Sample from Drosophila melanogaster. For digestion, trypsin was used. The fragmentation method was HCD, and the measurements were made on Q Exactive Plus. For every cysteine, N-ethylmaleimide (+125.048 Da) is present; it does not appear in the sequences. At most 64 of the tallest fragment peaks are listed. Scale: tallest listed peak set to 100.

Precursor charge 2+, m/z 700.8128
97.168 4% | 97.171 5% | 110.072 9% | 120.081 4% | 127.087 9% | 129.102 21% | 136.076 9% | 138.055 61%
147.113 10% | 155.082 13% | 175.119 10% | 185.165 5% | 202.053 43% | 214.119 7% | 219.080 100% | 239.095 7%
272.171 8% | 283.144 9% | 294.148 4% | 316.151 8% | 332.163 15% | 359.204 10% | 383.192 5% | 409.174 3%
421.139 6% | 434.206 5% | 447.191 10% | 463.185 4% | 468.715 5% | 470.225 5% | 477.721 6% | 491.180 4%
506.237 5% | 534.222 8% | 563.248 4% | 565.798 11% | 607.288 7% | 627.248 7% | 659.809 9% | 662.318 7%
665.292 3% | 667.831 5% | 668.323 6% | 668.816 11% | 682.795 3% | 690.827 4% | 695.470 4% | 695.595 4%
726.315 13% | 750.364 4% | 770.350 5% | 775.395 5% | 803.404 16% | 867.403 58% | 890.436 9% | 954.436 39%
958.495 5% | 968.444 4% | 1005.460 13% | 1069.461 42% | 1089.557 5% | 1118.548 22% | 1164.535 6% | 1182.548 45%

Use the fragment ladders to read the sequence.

Neutral precursor mass: 1399.611 Da, from m/z 700.8128 at charge 2+.

y-ion series, C-terminus onward, starting at 19.018 (water plus a proton):
y1 175.119: +156.101 = R
y2 272.171: +97.052 = P
y3 359.204: +87.033 = S
y4 506.237: +147.033 = M(+15.99)
y5 607.288: +101.051 = T
y6 770.350: +163.062 = Y
y7 867.403: +97.053 = P
y8 954.436: +87.033 = S
y9 1069.461: +115.025 = D
y10 1182.548: +113.087 = L/I
Between the last y ion and the whole peptide (MH+): 218.07 = possibly A + M(+15.99), or M + S

b ions read from the N-terminal end; the starting point is a proton (1.007):
b2 219.080: +218.073 = possibly A + M(+15.99), or M + S
b3 332.163: +113.083 = L/I
b4 447.191: +115.028 = D
b5 534.222: +87.031 = S

Result: [gap 218.073]LDSPYTM(ox)SPR, incomplete where a mass is shown. Any L could be I.

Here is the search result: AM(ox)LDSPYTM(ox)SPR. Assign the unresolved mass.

- AM(ox): calculated 218.073, observed 218.073
Peptide mass: 1399.611 Da (calculated).

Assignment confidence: secure, 99%
Ion assignments:
- imm(Y), 136.076
- b_2-CH4SO+, 155.082
- y_1+, 175.119
- b_2+, 219.080
- y_2+, 272.171
- int(LDS), 316.151
- b_3+, 332.163
- y_3+, 359.204
- b_4-CH4SO+, 383.192
- y_7++, 434.206
- b_4+, 447.191
- int(M(ox)LDS), 463.185
- y_8-H2O++, 468.715
- b_5-CH4SO+, 470.225
- y_8++, 477.721
- y_4+, 506.237
- b_5+, 534.222
- y_5+, 607.288
- y_11++, 665.292
- parent-CH4SO++, 668.816
- y_6+, 770.350
- y_7-CH4SO+, 803.404
- y_7+, 867.403
- y_8-CH4SO+, 890.436
- y_8+, 954.436
- y_9-CH4SO+, 1005.460
- y_9+, 1069.461
- y_10-CH4SO+, 1118.548
- y_10-H2O+, 1164.535
- y_10+, 1182.548